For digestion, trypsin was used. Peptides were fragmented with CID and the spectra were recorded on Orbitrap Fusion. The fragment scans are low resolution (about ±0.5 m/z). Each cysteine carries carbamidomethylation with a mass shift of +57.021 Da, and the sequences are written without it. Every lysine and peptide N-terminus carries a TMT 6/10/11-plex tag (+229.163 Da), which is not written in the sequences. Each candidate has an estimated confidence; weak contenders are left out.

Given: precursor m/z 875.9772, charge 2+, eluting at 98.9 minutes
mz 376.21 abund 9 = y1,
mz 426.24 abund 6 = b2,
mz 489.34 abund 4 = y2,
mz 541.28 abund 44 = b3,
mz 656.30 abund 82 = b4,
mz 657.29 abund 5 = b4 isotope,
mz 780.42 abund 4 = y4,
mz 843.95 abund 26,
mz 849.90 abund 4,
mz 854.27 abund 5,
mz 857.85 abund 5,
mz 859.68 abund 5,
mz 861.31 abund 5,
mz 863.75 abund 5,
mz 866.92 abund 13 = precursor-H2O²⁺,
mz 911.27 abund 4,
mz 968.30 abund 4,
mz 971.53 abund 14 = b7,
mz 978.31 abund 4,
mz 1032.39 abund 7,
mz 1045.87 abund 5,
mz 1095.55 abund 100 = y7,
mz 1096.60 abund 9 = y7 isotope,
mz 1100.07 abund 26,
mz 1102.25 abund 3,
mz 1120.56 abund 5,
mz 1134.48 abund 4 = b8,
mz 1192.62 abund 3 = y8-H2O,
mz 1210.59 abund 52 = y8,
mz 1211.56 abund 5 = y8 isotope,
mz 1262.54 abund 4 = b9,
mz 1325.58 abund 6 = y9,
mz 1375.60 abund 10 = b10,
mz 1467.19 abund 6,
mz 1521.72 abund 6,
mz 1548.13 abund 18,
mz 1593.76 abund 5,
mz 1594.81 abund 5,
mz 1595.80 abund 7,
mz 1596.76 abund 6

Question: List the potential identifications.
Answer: PVDDPSMYQLK, probability 0.99